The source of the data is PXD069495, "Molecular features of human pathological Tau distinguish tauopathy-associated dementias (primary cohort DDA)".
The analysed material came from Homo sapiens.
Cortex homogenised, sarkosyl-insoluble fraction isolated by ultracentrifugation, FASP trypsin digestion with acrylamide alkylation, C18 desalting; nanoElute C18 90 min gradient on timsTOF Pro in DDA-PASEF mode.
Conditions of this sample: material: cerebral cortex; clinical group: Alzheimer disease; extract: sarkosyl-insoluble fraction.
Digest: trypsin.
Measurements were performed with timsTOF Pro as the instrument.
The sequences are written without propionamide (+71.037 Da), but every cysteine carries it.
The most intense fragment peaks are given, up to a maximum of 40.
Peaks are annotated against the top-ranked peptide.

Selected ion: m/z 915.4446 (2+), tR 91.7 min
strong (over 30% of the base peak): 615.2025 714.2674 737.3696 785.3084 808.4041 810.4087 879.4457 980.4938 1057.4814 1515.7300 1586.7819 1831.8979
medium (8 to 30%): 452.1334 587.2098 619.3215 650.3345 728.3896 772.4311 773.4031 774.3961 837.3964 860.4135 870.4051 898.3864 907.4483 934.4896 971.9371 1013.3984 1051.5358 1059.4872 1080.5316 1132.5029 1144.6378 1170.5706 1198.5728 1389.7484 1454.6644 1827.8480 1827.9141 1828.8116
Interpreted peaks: 1515.7300 is y13, 1586.7819 is y14, 1057.4814 is y9, 773.4031 is b7, 837.3964 is y7, 1170.5706 is y10, 1080.5316 is b10, 619.3215 is y5
Sequences that fit:
* GWAPTFLGYSMQGLCK, probability 90%
Elemental formula: C84H124N20O22S2
Calculated monoisotopic mass: 1828.8640 Da
Precursor error: +5.8 ppm
Matched intensity: 26%
Backbone bonds with an ion: 7 of 15
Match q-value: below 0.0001
Protein: Solute carrier family 25 member 3 (SLC25A3, Q00325)
Position in protein: 122-137
Protein's organism: Homo sapiens
Neutral mass: 1828.875 Da
Residues whose order the peaks leave open: G1-W2, P4-F6, G8-Y9, Q12-K16